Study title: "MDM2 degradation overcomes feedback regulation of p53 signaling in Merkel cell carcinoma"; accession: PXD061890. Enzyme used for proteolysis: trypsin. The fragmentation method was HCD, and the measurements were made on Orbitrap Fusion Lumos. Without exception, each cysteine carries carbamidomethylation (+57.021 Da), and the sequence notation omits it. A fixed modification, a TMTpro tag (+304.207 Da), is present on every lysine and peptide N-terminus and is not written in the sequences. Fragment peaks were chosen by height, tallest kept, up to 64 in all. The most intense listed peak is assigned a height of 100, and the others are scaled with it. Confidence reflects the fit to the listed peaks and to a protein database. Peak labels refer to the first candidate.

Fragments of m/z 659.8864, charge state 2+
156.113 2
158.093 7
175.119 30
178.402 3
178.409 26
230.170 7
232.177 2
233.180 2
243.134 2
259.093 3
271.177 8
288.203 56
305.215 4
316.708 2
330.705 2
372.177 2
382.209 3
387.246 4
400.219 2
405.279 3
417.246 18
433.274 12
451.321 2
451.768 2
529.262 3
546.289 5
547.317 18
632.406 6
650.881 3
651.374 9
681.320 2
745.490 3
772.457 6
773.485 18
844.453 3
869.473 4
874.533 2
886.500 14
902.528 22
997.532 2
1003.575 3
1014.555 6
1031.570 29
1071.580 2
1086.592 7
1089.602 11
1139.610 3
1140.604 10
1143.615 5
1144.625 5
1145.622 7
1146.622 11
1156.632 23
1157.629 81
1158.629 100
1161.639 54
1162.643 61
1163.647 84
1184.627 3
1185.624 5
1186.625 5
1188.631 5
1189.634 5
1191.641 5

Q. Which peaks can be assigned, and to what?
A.
y_1+ +R 175.119
y_2+ +L 288.203
y_3+ +E 417.246
y_4+ +E 546.289
y_6+ +LI 772.457
y_7+ +N 886.500
b_1+ +Q 433.274
b_2+ +N 547.317
b_4+ +LI 773.485
b_5+ +E 902.528
b_6+ +E 1031.570
y_1-NH3+ 158.093
y_2-NH3+ 271.177
y_3-NH3+ 400.219
y_4-NH3+ 529.262
y_7-NH3+ 869.473
a_1+ 405.279
a_3+ 632.406
a_4+ 745.490
a_5+ 874.533
a_6+ 1003.575
parent-H2O++ 650.881
parent-NH3++ 651.374
internal-IEE 372.177
tag ion 305.215

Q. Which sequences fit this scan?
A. QNLIEELR
Match confidence: 99%

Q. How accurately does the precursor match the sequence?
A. The error is +0.4 ppm relative to the theoretical m/z of 659.8861.